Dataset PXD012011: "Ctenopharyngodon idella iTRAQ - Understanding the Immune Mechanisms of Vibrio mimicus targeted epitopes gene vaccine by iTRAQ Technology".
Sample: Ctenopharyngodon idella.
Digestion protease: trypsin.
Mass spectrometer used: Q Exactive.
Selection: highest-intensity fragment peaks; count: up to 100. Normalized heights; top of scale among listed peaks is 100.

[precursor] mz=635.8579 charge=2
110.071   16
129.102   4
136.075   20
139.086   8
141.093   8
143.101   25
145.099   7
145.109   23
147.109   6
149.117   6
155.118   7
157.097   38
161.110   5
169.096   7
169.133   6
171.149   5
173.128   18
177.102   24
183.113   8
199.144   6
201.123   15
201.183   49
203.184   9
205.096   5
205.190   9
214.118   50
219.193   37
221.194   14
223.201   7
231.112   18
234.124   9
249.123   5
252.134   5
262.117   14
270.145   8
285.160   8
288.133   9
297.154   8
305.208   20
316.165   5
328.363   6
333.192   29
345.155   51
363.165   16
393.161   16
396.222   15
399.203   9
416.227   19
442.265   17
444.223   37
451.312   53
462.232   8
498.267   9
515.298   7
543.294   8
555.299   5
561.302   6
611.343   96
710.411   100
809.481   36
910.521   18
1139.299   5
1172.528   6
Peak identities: 129.102 a2, 139.086 b2-18, 157.097 b2, 171.149 internal-VV-28, 173.128 internal-TV-28, 177.102 internal-GF-28, 183.113 internal-TV-18, 199.144 internal-VV, 201.123 internal-TV, 205.096 internal-GF, 214.118 b3, 231.112 internal-FT-18, 249.123 internal-FT, 262.117 internal-GGF, 363.165 internal-GGFT, 444.223 b5-18, 451.312 y1, 462.232 b5, 543.294 b6-18, 561.302 b6, 611.343 y2, 710.411 y3, 809.481 y4, 910.521 y5
Candidate peptides:
  VGGFTVVC[+57.0215]K[+304.2054]	0.99
Intensity explained: 53%; Bonds covered: 7 of 8; Protein match: Aspartate aminotransferase (GOT2, A0A7R5U4W7); Location: 237-245; Taxon: Ctenopharyngodon idella; Neutral mass: 1269.701 Da